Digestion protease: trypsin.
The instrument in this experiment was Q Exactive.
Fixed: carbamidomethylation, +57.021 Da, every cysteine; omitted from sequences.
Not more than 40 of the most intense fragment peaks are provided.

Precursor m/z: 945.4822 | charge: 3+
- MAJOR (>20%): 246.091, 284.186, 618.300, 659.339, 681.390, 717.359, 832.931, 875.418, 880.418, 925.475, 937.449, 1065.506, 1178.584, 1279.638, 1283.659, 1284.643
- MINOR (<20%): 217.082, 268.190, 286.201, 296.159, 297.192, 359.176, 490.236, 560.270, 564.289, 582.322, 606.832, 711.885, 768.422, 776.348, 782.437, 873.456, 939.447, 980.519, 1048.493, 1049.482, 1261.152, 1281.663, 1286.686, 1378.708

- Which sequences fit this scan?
  1) TDPPTTYVPAKGDIVTIQGYVQNNSR [almost certain]

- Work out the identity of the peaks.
  y(8) (937.45); y(9) (1065.51); internal PPTTYV (659.34); y(11) (1279.64); y(5) (618.30); y(10) (1178.58); y(6) (717.36); y(7) (880.42); b(8) (875.42); y(9)-NH3 (1048.49); y(18)++ (980.52); y(4) (490.24); y(12) (1378.71); internal PPT (296.16); y(24)+++ (873.46); y(23)++ (1261.15); internal PPTTY (560.27); b(2) (217.08); internal PAK (297.19); b(7) (776.35); internal PAKGDI (582.32)